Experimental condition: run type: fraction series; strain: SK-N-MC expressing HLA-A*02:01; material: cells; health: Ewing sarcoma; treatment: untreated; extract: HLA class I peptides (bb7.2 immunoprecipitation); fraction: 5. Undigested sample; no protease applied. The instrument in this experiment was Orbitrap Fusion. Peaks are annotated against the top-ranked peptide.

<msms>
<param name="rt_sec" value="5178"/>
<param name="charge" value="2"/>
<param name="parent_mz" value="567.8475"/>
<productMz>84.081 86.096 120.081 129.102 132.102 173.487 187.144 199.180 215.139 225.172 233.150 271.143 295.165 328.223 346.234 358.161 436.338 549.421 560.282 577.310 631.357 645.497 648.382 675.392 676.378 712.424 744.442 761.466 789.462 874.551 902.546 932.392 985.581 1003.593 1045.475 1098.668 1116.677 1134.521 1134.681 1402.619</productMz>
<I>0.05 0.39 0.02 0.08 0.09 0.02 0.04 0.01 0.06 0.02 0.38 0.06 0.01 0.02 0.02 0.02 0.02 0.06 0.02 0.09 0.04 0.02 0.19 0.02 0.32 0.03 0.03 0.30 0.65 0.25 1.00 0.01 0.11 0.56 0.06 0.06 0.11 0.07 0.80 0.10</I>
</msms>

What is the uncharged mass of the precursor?
Neutral mass = 2 × (m/z − 1.00728) = 1133.680 Da.

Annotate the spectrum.
132.102 [y1], 233.150 [y2], 346.234 [y3], 577.310 [b5], 676.378 [b6], 789.462 [b7], 902.546 [b8], 1003.593 [b9], 215.139 [y2-H2O], 328.223 [y3-H2O], 560.282 [b5-NH3], 985.581 [b9-H2O], 648.382 [a6], 761.466 [a7], 874.551 [a8], 1134.681 [precursor], 86.096 [Imm-L/I]

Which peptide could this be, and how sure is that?
RLYSGVLITL
Confidence: 99%